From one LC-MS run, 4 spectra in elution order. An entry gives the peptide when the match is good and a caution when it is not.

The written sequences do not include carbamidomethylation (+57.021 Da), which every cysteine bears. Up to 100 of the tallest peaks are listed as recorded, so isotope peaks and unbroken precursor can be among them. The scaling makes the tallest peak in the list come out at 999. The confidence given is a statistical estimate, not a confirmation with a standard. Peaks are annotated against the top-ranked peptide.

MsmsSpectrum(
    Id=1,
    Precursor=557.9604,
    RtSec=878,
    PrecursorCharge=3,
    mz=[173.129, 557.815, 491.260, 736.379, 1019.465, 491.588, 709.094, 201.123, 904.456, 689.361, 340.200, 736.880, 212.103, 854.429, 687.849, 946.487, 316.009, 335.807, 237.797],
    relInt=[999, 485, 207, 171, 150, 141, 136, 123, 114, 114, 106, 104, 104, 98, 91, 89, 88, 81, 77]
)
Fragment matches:
m/z 689.361: y6
m/z 904.456: y8 +SQ
m/z 1019.465: y9 +D
m/z 687.849: y12(2+) +NKL
m/z 736.379: y13(2+) +P
m/z 201.123: b2 +SI
m/z 173.129: a2
m/z 212.103: int(PN)
m/z 340.200: int(PNK)
m/z 736.880: y13(2+) iso1
Hits:
#1 SIPNKLDSQNGKNEK (prob. 0.90)
Modifications: none
Calculated monoisotopic mass: 1670.8588 Da
Mass error: +0.4 ppm
Intensity explained: 60%
Bonds covered: 5 of 14

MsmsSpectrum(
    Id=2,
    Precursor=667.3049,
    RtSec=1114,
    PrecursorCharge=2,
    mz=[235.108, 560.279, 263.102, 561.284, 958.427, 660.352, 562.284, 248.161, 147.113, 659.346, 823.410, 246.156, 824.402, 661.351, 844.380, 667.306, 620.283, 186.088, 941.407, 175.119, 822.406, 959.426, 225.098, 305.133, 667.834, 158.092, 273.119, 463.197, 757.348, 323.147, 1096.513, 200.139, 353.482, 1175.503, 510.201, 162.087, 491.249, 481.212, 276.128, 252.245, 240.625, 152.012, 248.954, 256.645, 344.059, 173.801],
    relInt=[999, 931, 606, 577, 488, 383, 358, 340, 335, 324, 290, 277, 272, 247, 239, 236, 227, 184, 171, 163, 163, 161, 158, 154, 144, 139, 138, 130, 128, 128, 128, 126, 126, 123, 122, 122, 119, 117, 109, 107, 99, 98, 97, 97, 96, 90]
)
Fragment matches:
m/z 147.113: y1 +K
m/z 248.161: y2 +T
m/z 491.249: y4 +NE
m/z 620.283: y5 +E
m/z 757.348: y6 +H
m/z 844.380: y7 +S
m/z 958.427: y8 +N
m/z 263.102: b2 +DF
m/z 941.407: y8-NH3
m/z 235.108: a2
m/z 667.306: parent(2+)
m/z 959.426: y8 iso1
Hits:
#1 DFINSHENETK (prob. 0.99)
Modifications: none
Calculated monoisotopic mass: 1332.5946 Da
Mass error: +0.5 ppm
Intensity explained: 37%
Bonds covered: 8 of 10

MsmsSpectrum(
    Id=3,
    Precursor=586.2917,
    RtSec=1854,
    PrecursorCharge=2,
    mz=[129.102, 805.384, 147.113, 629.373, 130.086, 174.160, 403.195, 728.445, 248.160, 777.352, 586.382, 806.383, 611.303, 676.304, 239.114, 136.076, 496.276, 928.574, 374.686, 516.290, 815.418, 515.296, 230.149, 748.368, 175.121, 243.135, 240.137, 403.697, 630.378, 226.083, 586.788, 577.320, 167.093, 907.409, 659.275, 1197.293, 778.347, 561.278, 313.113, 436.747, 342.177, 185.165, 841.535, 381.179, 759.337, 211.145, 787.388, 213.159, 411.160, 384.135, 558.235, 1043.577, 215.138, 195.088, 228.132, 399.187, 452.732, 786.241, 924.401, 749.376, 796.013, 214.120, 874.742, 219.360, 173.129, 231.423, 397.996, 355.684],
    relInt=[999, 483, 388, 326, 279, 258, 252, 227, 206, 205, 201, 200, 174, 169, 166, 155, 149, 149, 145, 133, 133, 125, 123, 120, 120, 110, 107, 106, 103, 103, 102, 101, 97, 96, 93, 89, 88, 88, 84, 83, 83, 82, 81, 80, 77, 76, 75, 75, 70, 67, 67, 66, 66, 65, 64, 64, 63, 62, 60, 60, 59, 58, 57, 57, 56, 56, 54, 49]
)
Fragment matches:
m/z 147.113: y1 +K
m/z 248.160: y2 +T
m/z 496.276: y4 +TF
m/z 611.303: y5 +D
m/z 561.278: b4
m/z 676.304: b5 +D
m/z 777.352: b6 +T
m/z 129.102: y1-H2O
m/z 130.086: y1-NH3
m/z 230.149: y2-H2O
m/z 659.275: b5-NH3
m/z 759.337: b6-H2O
Hits:
#1 [+42.0106]-SQFRDTFTK (prob. 0.99)
Modifications: acetylation on the N-terminus
Calculated monoisotopic mass: 1170.5669 Da
Mass error: +1.6 ppm
Intensity explained: 32%
Bonds covered: 5 of 8

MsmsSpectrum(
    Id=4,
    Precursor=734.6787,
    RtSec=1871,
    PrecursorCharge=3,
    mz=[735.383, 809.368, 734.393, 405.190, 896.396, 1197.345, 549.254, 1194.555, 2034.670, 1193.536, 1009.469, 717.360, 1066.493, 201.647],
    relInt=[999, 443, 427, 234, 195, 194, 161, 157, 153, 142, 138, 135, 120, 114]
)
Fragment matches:
m/z 549.254: y5
m/z 809.368: y7 +PY
m/z 405.190: y7(2+)
m/z 896.396: y8 +S
m/z 1009.469: y9 +L
m/z 1193.536: b10
Hits:
#1 LAKPDDNFYELSPYASDEK (prob. 0.60)

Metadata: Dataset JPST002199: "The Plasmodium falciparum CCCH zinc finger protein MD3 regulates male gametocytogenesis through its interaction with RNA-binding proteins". BioID proximity labelling in gametocytes, streptavidin enrichment of biotinylated proteins, then LC-MS/MS proteomics. Sample details: organism: Plasmodium falciparum. Proteins were proteolysed with trypsin. The spectra were recorded with HCD fragmentation.